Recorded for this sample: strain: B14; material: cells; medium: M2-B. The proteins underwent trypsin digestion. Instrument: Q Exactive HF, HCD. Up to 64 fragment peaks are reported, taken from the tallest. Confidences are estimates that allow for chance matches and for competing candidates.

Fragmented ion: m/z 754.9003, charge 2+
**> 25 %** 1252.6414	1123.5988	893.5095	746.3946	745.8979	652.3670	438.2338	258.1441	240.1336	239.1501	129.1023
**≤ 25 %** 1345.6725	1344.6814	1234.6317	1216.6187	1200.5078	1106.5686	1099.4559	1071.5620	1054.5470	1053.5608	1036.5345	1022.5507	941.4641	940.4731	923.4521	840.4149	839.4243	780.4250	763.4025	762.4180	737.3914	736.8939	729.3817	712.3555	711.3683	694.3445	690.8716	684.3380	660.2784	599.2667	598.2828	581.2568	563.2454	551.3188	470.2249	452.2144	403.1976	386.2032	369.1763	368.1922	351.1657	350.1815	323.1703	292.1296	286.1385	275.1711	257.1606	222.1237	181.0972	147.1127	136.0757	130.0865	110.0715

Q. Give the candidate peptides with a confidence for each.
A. QKETELQTLYQK - high, 99%

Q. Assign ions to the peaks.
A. 129.1023 [y1-H2O]; 130.0865 [y1-NH3]; 136.0757 [Imm-Y]; 147.1127 [y1]; 239.1501 [b2-H2O]; 240.1336 [b2-NH3]; 257.1606 [b2]; 258.1441 [y2-NH3]; 275.1711 [y2]; 292.1296 [int YQ]; 368.1922 [b3-H2O]; 369.1763 [b3-NH3]; 386.2032 [b3]; 438.2338 [y3]; 470.2249 [b4-NH3]; 551.3188 [y4]; 598.2828 [b5-H2O]; 599.2667 [b5-NH3]; 652.3670 [y5]; 690.8716 [y11++]; 711.3683 [b6-H2O]; 712.3555 [b6-NH3]; 729.3817 [b6]; 745.8979 [precursor-H2O++]; 746.3946 [precursor-NH3++]; 762.4180 [y6-H2O]; 763.4025 [y6-NH3]; 780.4250 [y6]; 839.4243 [b7-H2O]; 840.4149 [b7-NH3]; 893.5095 [y7]; 940.4731 [b8-H2O]; 941.4641 [b8-NH3]; 1022.5507 [y8]; 1053.5608 [b9-H2O]; 1054.5470 [b9-NH3]; 1071.5620 [b9]; 1106.5686 [y9-NH3]; 1123.5988 [y9]; 1216.6187 [b10-H2O]; 1234.6317 [b10]; 1252.6414 [y10]; 1344.6814 [b11-H2O]; 1345.6725 [b11-NH3]

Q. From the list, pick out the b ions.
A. b2, b3, b6, b9 and b10.

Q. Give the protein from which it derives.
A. Cationic outer membrane protein OmpH (ompH_1, D8DT44), residues 83 to 94.

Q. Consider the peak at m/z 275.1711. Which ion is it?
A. m/z 275.1711 represents y2, namely the last 2 residues (QK), charge 1+.

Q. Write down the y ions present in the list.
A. y1, y2, y3, y4, y5, y6, y7, y8, y9, y10 and y11.